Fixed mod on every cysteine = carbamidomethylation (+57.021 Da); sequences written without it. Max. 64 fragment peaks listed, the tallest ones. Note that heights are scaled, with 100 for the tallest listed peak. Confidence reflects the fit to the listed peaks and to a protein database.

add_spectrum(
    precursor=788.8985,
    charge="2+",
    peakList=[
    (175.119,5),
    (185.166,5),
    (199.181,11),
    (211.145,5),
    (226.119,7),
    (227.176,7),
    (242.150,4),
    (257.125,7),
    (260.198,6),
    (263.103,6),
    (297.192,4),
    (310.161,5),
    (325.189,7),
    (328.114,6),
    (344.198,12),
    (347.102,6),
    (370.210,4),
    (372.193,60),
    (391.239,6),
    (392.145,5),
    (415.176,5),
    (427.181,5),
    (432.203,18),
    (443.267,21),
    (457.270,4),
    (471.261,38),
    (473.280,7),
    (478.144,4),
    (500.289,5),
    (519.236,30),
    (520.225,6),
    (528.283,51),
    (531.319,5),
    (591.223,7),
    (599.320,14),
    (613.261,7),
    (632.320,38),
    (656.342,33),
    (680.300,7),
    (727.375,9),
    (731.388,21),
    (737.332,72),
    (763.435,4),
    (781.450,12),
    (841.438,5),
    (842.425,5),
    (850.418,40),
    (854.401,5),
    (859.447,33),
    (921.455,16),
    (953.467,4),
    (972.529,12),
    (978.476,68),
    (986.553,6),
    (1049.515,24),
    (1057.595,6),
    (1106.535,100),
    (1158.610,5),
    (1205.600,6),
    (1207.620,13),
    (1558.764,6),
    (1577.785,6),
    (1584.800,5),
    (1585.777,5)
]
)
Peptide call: [-17.0265]-QFLVGAGAIGCEMLK (high)
Modifications: cyclisation to pyroglutamate on the N-terminus
Molecular formula: C70H113N17O20S2
Calculated mass: 1575.7789 Da
Bonds covered: 9 of 14
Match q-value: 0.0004
Protein: Ubiquitin-activating enzyme E1 1 (SMACR_01774, A0A8S9A3E3)
Position in protein: 446-460
Precursor neutral mass: 1575.782 Da
Order not shown by the fragments: Q1-L3, G10-E12, L14-K15
Labelled peaks:
mz,ion
260.20,y2 +LK
391.24,y3 +M
737.33,y6 +GCE
850.42,y7 +I
921.46,y8 +A
978.48,y9 +G
1049.52,y10 +A
1106.54,y11 +G
1205.60,y12 +V
372.19,b3 +[-17.0265]-QFL
471.26,b4 +V
528.28,b5 +G
599.32,b6 +A
656.34,b7 +G
727.38,b8 +A
344.20,a3
443.27,a4
500.29,a5
242.15,int(GAI)
257.13,int(GAGA)
347.10,int(GCE)
478.14,int(GCEM)

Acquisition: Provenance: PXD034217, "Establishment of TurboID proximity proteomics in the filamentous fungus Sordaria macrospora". The material is from Sordaria macrospora. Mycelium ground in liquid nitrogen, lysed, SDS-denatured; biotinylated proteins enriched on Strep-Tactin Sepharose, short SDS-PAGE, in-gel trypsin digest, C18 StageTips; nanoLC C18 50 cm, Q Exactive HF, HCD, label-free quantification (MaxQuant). Sample conditions: material: mycelium; medium: Sordaria Westergaard's medium with 50 nM biotin and 40 mg/L arginine; time: 4 days growth; treatment: biotin boost 10 µM, 30 min; extract: biotin affinity purification (Strep-Tactin). Protease: trypsin. For these measurements the instrument was Q Exactive HF. Note that fragments of known charge are reported as if singly charged.